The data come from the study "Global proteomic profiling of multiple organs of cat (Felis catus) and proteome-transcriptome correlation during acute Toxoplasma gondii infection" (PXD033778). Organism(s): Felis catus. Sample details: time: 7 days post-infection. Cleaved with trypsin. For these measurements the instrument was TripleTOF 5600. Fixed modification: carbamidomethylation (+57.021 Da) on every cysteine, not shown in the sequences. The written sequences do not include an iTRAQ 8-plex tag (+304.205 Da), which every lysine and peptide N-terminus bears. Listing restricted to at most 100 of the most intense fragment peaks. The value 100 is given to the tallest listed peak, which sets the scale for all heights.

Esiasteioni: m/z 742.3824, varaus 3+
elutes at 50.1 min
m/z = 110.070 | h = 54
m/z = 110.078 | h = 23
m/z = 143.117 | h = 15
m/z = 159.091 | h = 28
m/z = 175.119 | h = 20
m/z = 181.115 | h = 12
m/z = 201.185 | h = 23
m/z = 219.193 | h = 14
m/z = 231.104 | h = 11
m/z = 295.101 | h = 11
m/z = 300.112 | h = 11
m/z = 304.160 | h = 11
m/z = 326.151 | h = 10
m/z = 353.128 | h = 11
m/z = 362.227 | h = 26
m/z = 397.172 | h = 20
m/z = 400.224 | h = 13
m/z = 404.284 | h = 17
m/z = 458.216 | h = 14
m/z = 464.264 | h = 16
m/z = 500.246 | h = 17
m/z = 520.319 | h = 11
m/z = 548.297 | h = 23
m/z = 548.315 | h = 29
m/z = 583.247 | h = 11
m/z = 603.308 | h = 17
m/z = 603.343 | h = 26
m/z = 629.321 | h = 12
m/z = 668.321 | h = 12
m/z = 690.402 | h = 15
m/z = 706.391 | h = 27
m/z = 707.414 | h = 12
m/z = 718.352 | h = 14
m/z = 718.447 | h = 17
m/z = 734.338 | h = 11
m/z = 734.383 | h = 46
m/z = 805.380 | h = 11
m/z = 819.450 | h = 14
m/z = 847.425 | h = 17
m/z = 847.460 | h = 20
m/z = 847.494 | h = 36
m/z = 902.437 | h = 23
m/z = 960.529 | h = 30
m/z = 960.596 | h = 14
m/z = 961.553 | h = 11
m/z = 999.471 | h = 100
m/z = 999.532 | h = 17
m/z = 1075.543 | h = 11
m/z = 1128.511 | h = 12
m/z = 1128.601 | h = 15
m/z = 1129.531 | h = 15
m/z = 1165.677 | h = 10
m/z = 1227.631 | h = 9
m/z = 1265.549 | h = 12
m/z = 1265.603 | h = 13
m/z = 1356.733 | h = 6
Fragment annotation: 999.471 is y8, 110.070 is H immonium, 734.383 is b3, 548.315 is b2, 159.091 is W immonium, 706.391 is a3, 902.437 is y7, 175.119 is y1, 397.172 is int. PPSD, 847.460 is b4, 500.246 is y8 2+, 718.352 is y5, 400.224 is y3-NH3, 1265.603 is y10, 1128.511 is y9, 304.160 is y2, 520.319 is a2, 583.247 is int. PPSDW, 805.380 is y6
What it could be:
  GWWLLHEPPSDWLER | 99%
Modified residues: only the fixed ones
Chemical formula: C99[13C]7H149N26[15N]O26
Calculated mass: 2224.1372 Da
Error: -5.3 ppm
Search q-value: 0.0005
Neutral mass: 2224.125 Da